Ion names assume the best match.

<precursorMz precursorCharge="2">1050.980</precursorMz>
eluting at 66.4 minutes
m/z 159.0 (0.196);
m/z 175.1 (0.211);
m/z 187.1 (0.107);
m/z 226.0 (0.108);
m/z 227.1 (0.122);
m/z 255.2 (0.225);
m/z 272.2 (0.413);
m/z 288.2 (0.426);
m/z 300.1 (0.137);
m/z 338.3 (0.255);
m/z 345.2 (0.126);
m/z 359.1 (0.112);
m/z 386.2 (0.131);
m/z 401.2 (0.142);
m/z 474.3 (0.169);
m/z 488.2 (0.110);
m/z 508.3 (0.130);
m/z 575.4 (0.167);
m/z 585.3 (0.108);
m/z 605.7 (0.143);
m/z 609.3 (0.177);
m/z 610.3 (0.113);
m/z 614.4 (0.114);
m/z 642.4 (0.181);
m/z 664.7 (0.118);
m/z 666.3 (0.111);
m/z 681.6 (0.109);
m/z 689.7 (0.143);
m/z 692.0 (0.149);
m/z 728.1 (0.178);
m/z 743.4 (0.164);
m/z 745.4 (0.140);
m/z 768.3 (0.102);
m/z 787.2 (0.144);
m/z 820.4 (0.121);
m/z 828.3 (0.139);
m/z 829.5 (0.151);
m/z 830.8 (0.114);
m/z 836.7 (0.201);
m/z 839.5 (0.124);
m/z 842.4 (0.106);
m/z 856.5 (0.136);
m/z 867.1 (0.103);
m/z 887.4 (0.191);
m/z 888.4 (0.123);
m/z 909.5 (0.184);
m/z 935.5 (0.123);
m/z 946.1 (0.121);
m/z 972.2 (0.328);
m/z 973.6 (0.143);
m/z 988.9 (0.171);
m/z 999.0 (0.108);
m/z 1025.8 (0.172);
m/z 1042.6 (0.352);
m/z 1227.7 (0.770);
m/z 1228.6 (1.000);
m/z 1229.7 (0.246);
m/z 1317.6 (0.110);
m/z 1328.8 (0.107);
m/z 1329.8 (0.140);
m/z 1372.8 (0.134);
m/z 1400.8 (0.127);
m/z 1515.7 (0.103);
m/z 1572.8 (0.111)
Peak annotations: 175.1 y1 +R | 338.3 y2 +Y | 508.3 y4 +AV | 609.3 y5 +T | 887.4 y7 +YD | 1227.7 y10 +PEN | 614.4 y10^2 | 1328.8 y11 +T | 300.1 b2 +WL | 401.2 b3 +T | 856.5 b8-H2O | 272.2 a2 | 745.4 a7 | 888.4 y7 isotope
Likeliest peptide: WLTGEDATPENYDTAVYR [99%]
Chemical formula: C93H133N23O33
Share of listed intensity explained: 26%
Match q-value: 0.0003
Observed mass: 2099.945 Da

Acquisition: Sample species: Methylorubrum extorquens PA1. Sample conditions: strain: PA1; material: bacterial cells. The digestion used trypsin. Instrument: Orbitrap Fusion; fragmentation: HCD. Fragment tolerance: 0.5 m/z.